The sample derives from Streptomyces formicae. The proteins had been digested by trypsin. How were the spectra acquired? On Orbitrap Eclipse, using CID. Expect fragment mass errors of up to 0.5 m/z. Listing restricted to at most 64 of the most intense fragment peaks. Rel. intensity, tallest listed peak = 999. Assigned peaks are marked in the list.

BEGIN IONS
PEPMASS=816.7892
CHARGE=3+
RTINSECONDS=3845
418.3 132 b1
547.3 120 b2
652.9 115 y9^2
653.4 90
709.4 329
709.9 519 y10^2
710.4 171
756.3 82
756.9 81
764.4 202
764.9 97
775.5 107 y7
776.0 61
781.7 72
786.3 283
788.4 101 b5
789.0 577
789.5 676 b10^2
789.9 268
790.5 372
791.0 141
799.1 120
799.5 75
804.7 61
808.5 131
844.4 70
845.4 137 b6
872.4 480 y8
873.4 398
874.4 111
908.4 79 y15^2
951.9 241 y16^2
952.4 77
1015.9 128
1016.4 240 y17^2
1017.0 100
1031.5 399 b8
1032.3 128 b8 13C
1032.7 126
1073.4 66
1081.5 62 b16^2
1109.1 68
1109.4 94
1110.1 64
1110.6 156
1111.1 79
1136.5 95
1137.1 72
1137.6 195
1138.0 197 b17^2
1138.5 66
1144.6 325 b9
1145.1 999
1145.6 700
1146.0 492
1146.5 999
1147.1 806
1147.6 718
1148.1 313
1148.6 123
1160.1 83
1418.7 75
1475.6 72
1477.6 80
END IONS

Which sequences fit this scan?
[TMTpro]-IESGPGADIK[TMTpro]PGNNMALR
Confidence: 99%

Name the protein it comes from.
Large ribosomal subunit protein uL2 (rplB, A0A291QE81), residues 117 to 134.

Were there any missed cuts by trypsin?
Missed sites: 0.

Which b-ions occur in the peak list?
b1, b2, b5, b6, b8, b9, b10, b16 and b17.